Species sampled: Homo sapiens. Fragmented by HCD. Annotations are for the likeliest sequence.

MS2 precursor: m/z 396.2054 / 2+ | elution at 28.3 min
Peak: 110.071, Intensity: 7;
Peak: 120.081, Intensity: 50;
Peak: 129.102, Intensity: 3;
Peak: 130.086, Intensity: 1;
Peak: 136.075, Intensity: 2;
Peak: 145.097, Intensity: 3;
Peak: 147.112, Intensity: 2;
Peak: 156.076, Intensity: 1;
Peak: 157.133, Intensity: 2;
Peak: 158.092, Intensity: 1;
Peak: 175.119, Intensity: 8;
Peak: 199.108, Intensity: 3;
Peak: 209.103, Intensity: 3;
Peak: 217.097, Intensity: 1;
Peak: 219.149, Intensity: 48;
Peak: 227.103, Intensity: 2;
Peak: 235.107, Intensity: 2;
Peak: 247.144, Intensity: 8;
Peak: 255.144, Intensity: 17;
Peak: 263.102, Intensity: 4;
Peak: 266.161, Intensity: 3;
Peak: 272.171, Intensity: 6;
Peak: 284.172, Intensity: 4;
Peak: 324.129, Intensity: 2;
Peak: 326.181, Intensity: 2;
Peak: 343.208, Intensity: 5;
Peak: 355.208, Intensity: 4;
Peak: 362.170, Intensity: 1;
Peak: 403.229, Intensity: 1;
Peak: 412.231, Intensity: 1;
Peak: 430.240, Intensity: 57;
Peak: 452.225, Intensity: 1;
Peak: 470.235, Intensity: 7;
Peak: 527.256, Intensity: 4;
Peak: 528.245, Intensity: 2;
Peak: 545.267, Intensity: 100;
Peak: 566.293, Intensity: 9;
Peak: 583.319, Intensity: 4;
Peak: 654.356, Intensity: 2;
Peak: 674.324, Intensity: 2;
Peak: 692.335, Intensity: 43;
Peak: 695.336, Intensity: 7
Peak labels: 175.119 -> y1+ | 272.171 -> y2+ | 343.208 -> y3+ | 430.240 -> y4+ | 545.267 -> y5+ | 692.335 -> y6+ | 247.144 -> b2+ | 362.170 -> b3+ | 158.092 -> y1-NH3+ | 255.144 -> y2-NH3+ | 326.181 -> y3-NH3+ | 412.231 -> y4-H2O+ | 527.256 -> y5-H2O+ | 528.245 -> y5-NH3+ | 674.324 -> y6-H2O+ | 219.149 -> a2+ | 235.107 -> internal-FD-CO | 263.102 -> internal-FD | 120.081 -> imm. F
Peptide: VFDSAPR
Assignment confidence: 99%
Molecular formula: C35H54N10O11
Calculated mass: 790.3974 Da
Precursor error: -1.4 ppm
Share of listed intensity explained: 83%
Bonds covered: 6 of 6
Neutral mass: 790.396 Da
Residues whose order the peaks leave open: none